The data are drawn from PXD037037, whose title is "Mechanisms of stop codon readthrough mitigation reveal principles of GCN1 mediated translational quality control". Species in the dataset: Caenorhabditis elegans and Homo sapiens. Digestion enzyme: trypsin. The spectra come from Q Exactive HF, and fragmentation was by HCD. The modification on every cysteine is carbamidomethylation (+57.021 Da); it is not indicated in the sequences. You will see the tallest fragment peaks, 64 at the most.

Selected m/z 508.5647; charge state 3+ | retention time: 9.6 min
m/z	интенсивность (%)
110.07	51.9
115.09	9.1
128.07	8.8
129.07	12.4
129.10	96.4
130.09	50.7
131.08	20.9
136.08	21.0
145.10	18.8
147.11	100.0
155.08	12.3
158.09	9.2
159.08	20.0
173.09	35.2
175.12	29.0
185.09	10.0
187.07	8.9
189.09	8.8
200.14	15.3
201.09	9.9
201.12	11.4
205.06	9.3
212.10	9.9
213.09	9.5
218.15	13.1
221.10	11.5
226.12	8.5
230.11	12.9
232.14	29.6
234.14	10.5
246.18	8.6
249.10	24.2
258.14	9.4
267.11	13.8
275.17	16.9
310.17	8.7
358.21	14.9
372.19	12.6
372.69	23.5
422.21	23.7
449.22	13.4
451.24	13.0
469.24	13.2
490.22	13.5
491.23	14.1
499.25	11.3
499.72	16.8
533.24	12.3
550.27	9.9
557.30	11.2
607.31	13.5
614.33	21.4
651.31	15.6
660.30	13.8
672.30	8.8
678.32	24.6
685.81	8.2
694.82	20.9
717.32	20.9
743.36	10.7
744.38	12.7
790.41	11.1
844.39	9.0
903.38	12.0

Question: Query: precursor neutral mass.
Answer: That works out to 1522.672 Da: (m/z − 1.00728) × 3.

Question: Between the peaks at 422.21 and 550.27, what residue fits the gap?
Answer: Difference 128.06, in line with glutamine (Q) (residue mass 128.06).

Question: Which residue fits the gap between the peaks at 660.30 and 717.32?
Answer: Spacing 57.02 -> glycine (G), residue mass 57.02.

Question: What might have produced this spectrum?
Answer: ASTREDGEGAQM[+15.9949]GAK (confidence 99%)

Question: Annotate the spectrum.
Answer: 147.11 -> y_1, 218.15 -> y_2, 275.17 -> y_3, 422.21 -> y_4, 550.27 -> y_5, 678.32 -> y_7, 159.08 -> b_2, 660.30 -> b_6, 717.32 -> b_7, 903.38 -> b_9, 129.10 -> y_1-H2O, 130.09 -> y_1-NH3, 200.14 -> y_2-H2O, 201.12 -> y_2-NH3, 258.14 -> y_3-NH3, 358.21 -> y_4-CH4SO, 533.24 -> y_5-NH3, 557.30 -> y_6-CH4SO, 614.33 -> y_7-CH4SO, 131.08 -> a_2

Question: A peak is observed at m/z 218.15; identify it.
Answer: Ion: y_2. m/z: 218.15. Corresponds to the last 2 residues (AK), charge 1+.

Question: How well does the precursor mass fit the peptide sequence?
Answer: Theoretical m/z 508.5633; mass error +2.7 ppm.